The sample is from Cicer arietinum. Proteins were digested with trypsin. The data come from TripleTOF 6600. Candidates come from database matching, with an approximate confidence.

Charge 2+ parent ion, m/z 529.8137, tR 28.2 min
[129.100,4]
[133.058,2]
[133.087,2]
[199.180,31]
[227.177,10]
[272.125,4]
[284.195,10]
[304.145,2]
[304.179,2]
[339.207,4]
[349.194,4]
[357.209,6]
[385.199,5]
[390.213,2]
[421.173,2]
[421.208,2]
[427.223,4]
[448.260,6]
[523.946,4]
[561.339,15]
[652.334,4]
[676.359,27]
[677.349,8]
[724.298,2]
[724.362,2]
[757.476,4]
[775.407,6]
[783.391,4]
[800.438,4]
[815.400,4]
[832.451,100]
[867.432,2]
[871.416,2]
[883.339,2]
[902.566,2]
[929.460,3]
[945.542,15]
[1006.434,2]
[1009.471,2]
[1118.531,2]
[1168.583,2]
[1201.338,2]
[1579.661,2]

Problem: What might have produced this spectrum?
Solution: IIGVDLVSSR, very strong

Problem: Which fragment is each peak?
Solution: y4 at 448.26, y5 +L at 561.34, y6 +D at 676.36, y8 +GV at 832.45, y9 +I at 945.54, b2 +II at 227.18, b3 +G at 284.20, a2 at 199.18, internal-GVD at 272.13

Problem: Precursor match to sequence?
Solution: Calculated m/z: 529.8139; error: -0.3 ppm.

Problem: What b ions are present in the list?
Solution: b2 and b3.